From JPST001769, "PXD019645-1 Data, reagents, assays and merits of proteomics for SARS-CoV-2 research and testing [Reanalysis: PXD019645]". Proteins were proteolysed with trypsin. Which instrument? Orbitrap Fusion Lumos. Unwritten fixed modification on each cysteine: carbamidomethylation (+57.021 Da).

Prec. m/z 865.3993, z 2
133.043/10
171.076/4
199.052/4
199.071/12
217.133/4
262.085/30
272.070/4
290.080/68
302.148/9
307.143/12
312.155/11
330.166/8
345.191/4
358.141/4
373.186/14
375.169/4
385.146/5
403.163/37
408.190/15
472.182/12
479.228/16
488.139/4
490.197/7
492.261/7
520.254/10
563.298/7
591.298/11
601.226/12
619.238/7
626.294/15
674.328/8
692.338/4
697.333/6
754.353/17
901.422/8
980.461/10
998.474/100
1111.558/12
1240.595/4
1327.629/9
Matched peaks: y9 998.474, b2 290.080, b3 403.163, a2 262.085, y7 754.353, y4 479.228, y5 626.294, y3 408.190, internal-PFGA 373.186, y10 1111.558, y2 307.143, b4-18 472.182, b5-18 601.226, internal-ELS-18 312.155, y9-18 980.461, a1 133.043, internal-PFGAF 520.254, y12 1327.629, internal-PFG 302.148, y8 901.422, internal-ELS 330.166, b5 619.238, b4 490.197, y6 697.333, a3 375.169, b2-18 272.070, y11 1240.595
Likeliest peptide: CELSEIPFGAFATCK
Conf.: 0.99
Alternatives: none
PTMs: only the fixed ones; Molecular formula: C76H116N18O24S2; Monoisotopic mass: 1728.7851 Da; Mass error: -0.6 ppm; Bonds covered: 12 of 14; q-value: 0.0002; Stretches of unproven order: C1-E2, C14-K15